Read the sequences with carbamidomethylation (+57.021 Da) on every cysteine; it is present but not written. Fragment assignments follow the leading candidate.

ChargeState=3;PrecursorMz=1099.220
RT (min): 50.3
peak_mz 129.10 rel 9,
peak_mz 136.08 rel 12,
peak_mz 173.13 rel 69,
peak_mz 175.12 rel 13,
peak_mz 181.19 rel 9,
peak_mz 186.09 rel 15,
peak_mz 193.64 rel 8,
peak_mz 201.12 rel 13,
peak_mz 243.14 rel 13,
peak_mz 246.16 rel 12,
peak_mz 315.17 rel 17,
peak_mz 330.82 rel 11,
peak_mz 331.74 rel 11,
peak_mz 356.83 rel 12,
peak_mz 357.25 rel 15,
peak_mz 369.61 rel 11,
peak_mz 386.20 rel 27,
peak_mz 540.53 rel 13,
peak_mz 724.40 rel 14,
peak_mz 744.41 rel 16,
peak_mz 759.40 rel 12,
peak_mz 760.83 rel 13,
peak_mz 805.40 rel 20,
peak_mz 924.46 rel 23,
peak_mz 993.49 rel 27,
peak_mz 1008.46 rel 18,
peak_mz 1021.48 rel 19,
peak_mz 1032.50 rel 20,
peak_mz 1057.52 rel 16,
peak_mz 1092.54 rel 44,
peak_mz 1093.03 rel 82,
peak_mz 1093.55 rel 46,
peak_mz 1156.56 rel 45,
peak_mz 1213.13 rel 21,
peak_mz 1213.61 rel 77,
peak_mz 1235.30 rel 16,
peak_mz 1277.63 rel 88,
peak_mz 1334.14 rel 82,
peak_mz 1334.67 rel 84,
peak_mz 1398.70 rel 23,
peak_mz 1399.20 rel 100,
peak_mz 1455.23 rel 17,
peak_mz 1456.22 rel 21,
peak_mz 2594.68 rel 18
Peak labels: a2 = 173.13, y1 = 175.12, int(NA) = 186.09, b2 = 201.12, int(LE) = 243.14, y2 = 246.16, b3 = 315.17, b4 = 386.20, y7 = 805.40, y17²⁺ = 993.49, y9 = 1021.48, y18²⁺ = 1057.52, y19²⁺ = 1093.03, precursor-NH3³⁺ = 1093.55, y21²⁺ = 1213.61, y23²⁺ = 1334.67, y24²⁺ = 1399.20
Sequence: TVNALEIELQAQHNLRDSLEN[+0.9840]TLTESEAR
Estimated confidence: 0.80
Close rivals: TVNALEIELQAQHNLRDSLENTLTESEAR selected as M+1 [0.10]
The extra dalton could be deamidation or an isotope peak.
Precursor neutral mass: 3294.638 Da

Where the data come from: Derived from Homo sapiens. Protease for the digest: trypsin. Fragmentation = HCD.